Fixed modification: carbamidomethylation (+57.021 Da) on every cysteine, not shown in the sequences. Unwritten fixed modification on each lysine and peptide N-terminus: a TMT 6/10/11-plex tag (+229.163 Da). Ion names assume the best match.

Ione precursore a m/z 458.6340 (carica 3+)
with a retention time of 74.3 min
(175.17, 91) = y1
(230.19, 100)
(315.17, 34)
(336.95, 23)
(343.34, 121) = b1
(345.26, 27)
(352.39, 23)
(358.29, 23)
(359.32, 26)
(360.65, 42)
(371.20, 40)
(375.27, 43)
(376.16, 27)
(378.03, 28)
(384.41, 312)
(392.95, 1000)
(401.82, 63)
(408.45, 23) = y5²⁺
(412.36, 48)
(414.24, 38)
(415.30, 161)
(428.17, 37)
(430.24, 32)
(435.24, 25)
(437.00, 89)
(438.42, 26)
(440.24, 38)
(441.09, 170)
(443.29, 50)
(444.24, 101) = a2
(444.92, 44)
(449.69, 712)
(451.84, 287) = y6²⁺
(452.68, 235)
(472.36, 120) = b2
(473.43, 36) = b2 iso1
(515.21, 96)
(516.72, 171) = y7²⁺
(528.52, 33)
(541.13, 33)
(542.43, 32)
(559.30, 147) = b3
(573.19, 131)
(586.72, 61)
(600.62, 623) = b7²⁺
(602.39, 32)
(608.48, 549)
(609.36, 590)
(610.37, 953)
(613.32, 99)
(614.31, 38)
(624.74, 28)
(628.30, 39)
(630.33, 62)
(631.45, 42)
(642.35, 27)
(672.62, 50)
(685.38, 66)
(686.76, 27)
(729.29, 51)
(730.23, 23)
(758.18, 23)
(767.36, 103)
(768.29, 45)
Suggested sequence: IESIGLKR
Match confidence: almost certain, 99%
Lower-ranked matches: none in contention
Mods: only the fixed ones
Chemical formula: C56[13C]8H114N14[15N]2O16
Monoisotopic mass: 1372.8808 Da
Intensity explained: 20%
Organism: Homo sapiens
Neutral mass: 1372.880 Da
Residues the ladder does not order: I4-K7

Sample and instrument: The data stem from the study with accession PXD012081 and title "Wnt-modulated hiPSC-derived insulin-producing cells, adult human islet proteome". This one is from Homo sapiens. Conditions of this sample: run type: fraction series; material: hiPSC-derived pancreatic endocrine cells and adult pancreatic islets (mixed in TMT pool); extract: basic pH reversed-phase peptide fraction. enzyme=trypsin. The instrument in this experiment was Orbitrap Fusion; ions were fragmented by CID. Expect fragment mass errors of up to 0.5 m/z.